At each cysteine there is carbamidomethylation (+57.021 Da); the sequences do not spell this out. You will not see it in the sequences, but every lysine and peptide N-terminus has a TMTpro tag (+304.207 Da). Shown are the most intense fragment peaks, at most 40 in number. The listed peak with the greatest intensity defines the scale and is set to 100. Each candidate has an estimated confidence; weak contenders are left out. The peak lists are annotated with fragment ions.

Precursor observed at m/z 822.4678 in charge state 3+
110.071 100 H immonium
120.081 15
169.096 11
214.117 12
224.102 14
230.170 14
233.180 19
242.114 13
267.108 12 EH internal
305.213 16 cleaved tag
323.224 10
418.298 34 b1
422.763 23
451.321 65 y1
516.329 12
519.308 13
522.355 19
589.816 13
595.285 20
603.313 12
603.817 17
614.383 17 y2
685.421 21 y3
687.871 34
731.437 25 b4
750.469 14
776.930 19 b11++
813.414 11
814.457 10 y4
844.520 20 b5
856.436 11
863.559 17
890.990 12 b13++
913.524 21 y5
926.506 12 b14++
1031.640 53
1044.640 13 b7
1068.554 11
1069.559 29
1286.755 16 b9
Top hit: LQGQLLSIEHEVEAYK (99%)
Monoisotopic mass: 2464.3823 Da; Share of listed intensity explained: 50%; Bonds covered: 10 of 15; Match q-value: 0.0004; Source protein: Dynamin-3 (DNM3, Q9UQ16); Location: 300-315; Precursor neutral mass: 2464.382 Da; Order not fixed by the main ion series: Q2-Q4, L6-S7, I8-E9, H10-E11

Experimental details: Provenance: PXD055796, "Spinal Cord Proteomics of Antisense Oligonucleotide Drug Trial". Organism of origin: Homo sapiens. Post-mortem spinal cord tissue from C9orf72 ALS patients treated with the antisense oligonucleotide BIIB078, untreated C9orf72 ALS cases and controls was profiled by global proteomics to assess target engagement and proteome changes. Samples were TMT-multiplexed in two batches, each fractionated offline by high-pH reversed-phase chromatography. For digestion, trypsin was used. Spectra were recorded on Orbitrap Astral using HCD fragmentation.